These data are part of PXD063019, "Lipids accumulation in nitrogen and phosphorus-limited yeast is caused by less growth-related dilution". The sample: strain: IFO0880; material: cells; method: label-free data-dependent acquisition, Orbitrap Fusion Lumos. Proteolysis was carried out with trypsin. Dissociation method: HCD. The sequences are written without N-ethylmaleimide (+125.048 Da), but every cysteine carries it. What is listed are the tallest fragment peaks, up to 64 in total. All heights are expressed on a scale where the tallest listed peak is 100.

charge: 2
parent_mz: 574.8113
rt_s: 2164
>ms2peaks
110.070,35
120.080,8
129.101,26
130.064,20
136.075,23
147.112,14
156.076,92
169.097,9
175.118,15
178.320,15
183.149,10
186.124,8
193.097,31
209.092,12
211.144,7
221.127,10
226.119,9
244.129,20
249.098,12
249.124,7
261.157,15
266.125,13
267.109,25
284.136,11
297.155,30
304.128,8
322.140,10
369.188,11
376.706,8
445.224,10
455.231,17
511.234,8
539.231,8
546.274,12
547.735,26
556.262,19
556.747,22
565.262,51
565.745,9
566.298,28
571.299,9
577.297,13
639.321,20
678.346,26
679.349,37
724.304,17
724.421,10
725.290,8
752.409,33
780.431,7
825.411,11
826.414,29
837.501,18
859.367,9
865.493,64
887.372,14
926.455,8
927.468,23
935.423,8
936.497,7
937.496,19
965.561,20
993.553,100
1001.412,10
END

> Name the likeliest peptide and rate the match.
RPDAAQLLQH, 0.98

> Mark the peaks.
{"156.076": "y1", "284.136": "y2", "780.431": "y7", "369.188": "b3", "639.321": "b6", "752.409": "b7", "376.706": "b7^2", "865.493": "b8", "993.553": "b9", "266.125": "y2-H2O", "267.109": "y2-NH3", "566.298": "prec-NH3^2", "110.070": "immonium H"}

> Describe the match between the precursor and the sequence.
Theoretical m/z 574.8122; mass error -1.5 ppm.

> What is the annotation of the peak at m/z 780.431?
The peak at m/z 780.431 is assigned to y7, which represents the last 7 residues (AAQLLQH), charge 1+.

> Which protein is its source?
non-specific serine/threonine protein kinase (FGENESH: predicted gene_1.793, A0A0K3C8I6, Rhodotorula toruloides), residues 1033 to 1042 (other genes whose proteins hold it: 2).